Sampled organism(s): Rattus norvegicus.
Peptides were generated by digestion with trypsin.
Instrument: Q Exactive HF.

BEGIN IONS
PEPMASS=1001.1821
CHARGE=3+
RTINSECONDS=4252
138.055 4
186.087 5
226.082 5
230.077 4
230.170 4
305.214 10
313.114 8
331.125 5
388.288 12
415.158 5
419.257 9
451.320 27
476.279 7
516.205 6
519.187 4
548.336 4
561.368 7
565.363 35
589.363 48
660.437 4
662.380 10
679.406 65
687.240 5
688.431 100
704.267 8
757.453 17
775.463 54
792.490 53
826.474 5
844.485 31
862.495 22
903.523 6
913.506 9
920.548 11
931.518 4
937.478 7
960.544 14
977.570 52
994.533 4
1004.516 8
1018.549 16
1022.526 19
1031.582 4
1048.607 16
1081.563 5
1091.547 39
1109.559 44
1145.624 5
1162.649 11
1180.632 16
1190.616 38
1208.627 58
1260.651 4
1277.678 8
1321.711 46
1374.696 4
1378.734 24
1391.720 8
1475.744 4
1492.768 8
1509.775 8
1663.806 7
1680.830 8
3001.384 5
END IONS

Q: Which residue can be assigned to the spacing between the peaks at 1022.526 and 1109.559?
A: The spacing of 87.033 matches serine (S), whose residue mass is 87.032.

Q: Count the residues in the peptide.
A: It has 23 residues.

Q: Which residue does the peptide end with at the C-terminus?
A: It is lysine (K).

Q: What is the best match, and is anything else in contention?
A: [+304.2071]-NGLVSSC[+57.0215]SVIGMTNDNAGQLNNK[+304.2071] (0.99)

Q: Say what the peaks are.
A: 186.09 internal NA | 230.08 internal ND | 305.21 tag ion | 313.11 internal TND-H2O | 331.13 internal TND | 415.16 internal NDNA | 419.26 b1 | 451.32 y1 | 476.28 b2 | 548.34 y2-NH3 | 561.37 a3 | 565.36 y2 | 589.36 b3 | 660.44 a4 | 662.38 y3-NH3 | 679.41 y3 | 688.43 b4 | 757.45 b5-H2O | 775.46 b5 | 792.49 y4 | 844.49 b6-H2O | 862.50 b6 | 903.52 y5-NH3 | 920.55 y5 | 960.54 y6-NH3 | 977.57 y6 | 994.53 a7 | 1004.52 b7-H2O | 1022.53 b7 | 1031.58 y7-NH3 | 1048.61 y7 | 1081.56 a8 | 1091.55 b8-H2O | 1109.56 b8 | 1145.62 y8-NH3 | 1162.65 y8 | 1180.63 a9 | 1190.62 b9-H2O | 1208.63 b9 | 1260.65 y9-NH3 | 1277.68 y9 | 1321.71 b10 | 1374.70 y10-NH3 | 1378.73 b11 | 1391.72 y10 | 1475.74 y11-NH3 | 1492.77 y11 | 1509.78 b12 | 1663.81 y13-NH3 | 1680.83 y13

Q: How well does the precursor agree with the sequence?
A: Compared with the calculated m/z (1001.1824), the error amounts to -0.3 ppm.

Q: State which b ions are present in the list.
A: b1, b2, b3, b4, b5, b6, b7, b8, b9, b10, b11 and b12.